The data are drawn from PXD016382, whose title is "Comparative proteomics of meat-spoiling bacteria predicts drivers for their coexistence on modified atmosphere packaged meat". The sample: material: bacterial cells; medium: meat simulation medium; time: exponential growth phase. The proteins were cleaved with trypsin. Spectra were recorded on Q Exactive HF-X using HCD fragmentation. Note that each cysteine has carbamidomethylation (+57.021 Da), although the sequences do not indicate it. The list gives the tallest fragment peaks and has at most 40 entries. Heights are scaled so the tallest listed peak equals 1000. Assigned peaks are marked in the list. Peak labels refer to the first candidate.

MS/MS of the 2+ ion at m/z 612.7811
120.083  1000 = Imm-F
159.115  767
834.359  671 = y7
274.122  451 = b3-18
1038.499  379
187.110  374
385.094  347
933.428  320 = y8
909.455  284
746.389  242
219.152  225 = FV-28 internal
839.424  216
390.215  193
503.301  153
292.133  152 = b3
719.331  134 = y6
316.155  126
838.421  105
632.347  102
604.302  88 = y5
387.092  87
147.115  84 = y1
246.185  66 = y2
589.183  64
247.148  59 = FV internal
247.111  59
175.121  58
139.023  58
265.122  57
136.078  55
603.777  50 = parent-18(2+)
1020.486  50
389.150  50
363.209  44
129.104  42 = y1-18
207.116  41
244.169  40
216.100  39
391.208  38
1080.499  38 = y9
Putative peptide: GSFVDDNDEVK [99%]
Modified residues: none
Formula: C51H77N13O22
Calculated mass: 1223.5306 Da
Precursor error: +13.9 ppm
From protein: Penicillin-binding transpeptidase domain-containing protein (CNY62_03105, A0A1D2LX13)
Species: Brochothrix thermosphacta
Residues the ladder does not order: G1-S2, N7-E9
Apparently also in the isolation window: SVEYNELSQR [z=2] - 175.121 [y1], 187.110 [b2], 316.155 [b3], 390.215 [y3], 503.301 [y4], 632.347 [y5], 746.389 [y6], 909.455 [y7], 1038.499 [y8]